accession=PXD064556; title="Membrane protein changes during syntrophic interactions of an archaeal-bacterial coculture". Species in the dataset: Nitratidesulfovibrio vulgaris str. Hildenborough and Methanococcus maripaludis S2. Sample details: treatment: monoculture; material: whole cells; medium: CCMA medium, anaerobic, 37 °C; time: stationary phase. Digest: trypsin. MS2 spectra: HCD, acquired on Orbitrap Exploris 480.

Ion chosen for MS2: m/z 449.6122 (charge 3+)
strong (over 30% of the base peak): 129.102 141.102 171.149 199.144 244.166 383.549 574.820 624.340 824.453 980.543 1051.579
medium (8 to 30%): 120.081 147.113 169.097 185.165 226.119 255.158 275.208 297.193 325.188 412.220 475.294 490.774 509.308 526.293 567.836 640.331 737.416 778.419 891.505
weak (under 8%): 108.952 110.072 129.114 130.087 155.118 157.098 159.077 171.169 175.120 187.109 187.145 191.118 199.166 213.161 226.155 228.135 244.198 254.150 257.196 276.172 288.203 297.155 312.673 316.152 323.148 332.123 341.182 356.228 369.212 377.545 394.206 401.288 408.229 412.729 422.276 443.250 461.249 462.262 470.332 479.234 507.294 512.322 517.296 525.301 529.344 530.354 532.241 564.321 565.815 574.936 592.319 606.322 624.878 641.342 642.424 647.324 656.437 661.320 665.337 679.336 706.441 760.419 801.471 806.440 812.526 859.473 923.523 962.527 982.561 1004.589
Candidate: VLNAHGVSVIIPK
Posterior probability: 90%
Other candidates: none found
PTMs: none
Elemental formula: C62H107N17O16
Mass error: +4.9 ppm
Matched intensity: 19%
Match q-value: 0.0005
Taxon: Methanococcus maripaludis
Neutral mass: 1345.815 Da
Order taken from the database: V1-L2, N3-A4
Assigned peaks: 147.113 (y1) | 244.166 (y2) | 470.332 (y4) | 656.437 (y6) | 812.526 (y8) | 475.294 (y9^2) | 567.836 (y11^2) | 213.161 (b2) | 592.319 (b6) | 778.419 (b8) | 129.102 (y1-H2O) | 130.087 (y1-NH3) | 226.155 (y2-H2O) | 517.296 (b5-H2O) | 760.419 (b8-H2O) | 859.473 (b9-H2O) | 185.165 (a2) | 110.072 (immonium H)
Likely interfering peptide: VVPAGVSLDSFKK, charge 3, m/z 449.59; its peaks: 199.144 (b2) | 275.208 (y2) | 422.276 (y3) | 509.308 (y4) | 624.340 (y5) | 737.416 (y6) | 824.453 (y7) | 923.523 (y8) | 980.543 (y9) | 1051.579 (y10)